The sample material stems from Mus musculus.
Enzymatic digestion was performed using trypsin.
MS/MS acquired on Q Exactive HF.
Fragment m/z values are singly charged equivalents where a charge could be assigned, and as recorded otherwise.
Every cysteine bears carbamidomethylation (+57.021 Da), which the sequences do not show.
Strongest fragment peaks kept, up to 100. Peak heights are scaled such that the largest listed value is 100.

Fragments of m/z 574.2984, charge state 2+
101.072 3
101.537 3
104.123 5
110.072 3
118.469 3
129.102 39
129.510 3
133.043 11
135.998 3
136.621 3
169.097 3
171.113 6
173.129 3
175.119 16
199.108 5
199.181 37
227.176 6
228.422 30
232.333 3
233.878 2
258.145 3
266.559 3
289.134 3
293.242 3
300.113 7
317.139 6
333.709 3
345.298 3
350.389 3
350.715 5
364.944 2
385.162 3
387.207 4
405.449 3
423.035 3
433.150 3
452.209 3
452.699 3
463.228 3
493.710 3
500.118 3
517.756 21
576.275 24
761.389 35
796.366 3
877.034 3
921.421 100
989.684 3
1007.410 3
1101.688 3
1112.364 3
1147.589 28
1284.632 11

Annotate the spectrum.
ion	m/z
y1 +R	175.119
y5	576.275
y7 +GK	761.389
y8 +C	921.421
y9^2 +L	517.756
b2 +IL	227.176
b3 +C	387.207
y8-18^2	452.209
y8-17^2	452.699
a2	199.181
precursor	1147.589
imm. C(cam)	133.043

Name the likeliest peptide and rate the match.
ILCGKSENAR 99%

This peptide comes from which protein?
Keratin, type I cuticular Ha3-I (Krt33a, Q8K0Y2), residues 117 to 126.